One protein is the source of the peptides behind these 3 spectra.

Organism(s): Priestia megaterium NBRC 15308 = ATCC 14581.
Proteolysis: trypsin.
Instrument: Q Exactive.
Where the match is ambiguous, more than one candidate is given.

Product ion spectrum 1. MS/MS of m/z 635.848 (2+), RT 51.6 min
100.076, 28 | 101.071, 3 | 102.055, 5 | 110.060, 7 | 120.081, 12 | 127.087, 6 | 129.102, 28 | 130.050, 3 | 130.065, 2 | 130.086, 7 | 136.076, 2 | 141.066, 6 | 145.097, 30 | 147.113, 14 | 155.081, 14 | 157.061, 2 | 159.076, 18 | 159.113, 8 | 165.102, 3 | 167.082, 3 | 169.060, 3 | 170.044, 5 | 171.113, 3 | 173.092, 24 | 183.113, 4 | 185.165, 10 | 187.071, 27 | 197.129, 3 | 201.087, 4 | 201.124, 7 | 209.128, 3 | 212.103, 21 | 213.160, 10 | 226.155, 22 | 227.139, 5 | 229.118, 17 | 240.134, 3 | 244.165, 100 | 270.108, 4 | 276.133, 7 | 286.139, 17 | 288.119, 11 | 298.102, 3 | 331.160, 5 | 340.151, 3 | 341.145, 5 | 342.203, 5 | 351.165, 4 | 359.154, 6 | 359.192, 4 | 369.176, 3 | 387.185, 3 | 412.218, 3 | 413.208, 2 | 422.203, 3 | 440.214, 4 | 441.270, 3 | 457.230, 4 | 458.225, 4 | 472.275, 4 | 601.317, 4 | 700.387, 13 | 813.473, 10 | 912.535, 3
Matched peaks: 102.06 = Imm-E | 129.10 = y1-18 | 130.09 = y1-17 | 141.07 = internal TG-18 | 145.10 = a2 | 147.11 = y1 | 155.08 = b2-18 | 159.08 = internal TG | 169.06 = internal GE-18 | 173.09 = b2 | 185.17 = internal VI-28 | 187.07 = internal GE | 201.12 = internal EV-28 | 212.10 = b3-18 | 213.16 = internal VI | 226.16 = y2-18 | 227.14 = y2-17 | 229.12 = internal EV | 244.17 = y2 | 270.11 = internal TGE-18 | 286.14 = internal GEV | 288.12 = internal TGE | 331.16 = a4 | 341.15 = b4-18 | 342.20 = internal EVI | 359.15 = b4 | 359.19 = y3 | 387.19 = internal TGEV | 440.21 = b5-18 | 441.27 = internal EVIV | 457.23 = internal VEID | 458.23 = b5 | 472.28 = y4 | 601.32 = y5 | 700.39 = y6 | 813.47 = y7 | 912.54 = y8
Match: ATGEVIVEIDPK
Probability: 99%

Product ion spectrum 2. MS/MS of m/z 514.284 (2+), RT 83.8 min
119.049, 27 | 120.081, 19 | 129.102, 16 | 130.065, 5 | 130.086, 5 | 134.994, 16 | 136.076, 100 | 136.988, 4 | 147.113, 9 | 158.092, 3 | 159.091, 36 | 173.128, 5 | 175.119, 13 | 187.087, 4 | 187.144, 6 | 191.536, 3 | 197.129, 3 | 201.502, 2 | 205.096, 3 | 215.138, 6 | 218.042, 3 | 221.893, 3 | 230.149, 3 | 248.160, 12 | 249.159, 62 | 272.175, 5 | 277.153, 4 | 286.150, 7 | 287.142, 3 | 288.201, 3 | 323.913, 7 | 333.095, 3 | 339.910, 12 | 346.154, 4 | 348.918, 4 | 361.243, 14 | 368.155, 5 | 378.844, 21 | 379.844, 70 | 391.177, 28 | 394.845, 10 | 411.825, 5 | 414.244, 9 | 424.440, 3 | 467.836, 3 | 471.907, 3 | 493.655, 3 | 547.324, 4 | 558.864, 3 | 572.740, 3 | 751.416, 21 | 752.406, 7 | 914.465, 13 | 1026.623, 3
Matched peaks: 120.08 = Imm-F | 129.10 = y1-18 | 130.09 = y1-17 | 136.08 = Imm-Y | 147.11 = y1 | 159.09 = Imm-W | 187.14 = internal IT-28 | 197.13 = internal IT-18 | 205.10 = internal GF | 215.14 = internal IT | 230.15 = y2-18 | 248.16 = y2 | 249.16 = a2 | 277.15 = b2 | 361.24 = y3 | 391.18 = internal GFW | 547.32 = y4 | 751.42 = y6 | 914.47 = y7
Match: IYGFWITK
Probability: 99%

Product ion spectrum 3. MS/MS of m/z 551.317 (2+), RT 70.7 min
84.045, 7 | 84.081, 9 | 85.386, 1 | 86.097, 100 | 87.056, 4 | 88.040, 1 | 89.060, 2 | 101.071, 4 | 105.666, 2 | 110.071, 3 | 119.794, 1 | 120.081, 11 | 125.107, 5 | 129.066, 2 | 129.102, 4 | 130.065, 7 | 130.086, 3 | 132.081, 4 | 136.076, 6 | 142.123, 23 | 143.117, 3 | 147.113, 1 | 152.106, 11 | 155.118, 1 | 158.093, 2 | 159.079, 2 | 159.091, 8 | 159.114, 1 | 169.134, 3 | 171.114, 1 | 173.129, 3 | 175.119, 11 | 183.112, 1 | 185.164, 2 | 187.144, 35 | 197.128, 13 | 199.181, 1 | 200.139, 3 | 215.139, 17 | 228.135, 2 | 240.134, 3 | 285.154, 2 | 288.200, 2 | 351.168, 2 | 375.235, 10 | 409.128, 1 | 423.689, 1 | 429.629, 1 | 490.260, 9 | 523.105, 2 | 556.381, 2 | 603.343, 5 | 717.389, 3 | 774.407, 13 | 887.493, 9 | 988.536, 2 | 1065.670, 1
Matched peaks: 86.10 = Imm-L/I | 87.06 = Imm-N | 88.04 = Imm-D | 143.12 = internal LG-28 | 158.09 = y1-17 | 171.11 = internal LG | 175.12 = y1 | 187.14 = a2 | 197.13 = b2-18 | 200.14 = internal NL-28 | 215.14 = b2 | 228.14 = internal NL | 285.15 = internal LGN | 288.20 = y2 | 375.24 = y3 | 490.26 = y4 | 603.34 = y5 | 717.39 = y6 | 774.41 = y7 | 887.49 = y8 | 988.54 = y9
Match: LTLGNLDSLR
Probability: 99%

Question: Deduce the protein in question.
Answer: GDP-mannose 4,6-dehydratase (gmd, A0A0B6AW76).

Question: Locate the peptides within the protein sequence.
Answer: IYGFWITK (165-172), LTLGNLDSLR (219-228), ATGEVIVEIDPK (292-303).

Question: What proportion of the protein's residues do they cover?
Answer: 30 of its 359 residues (8%).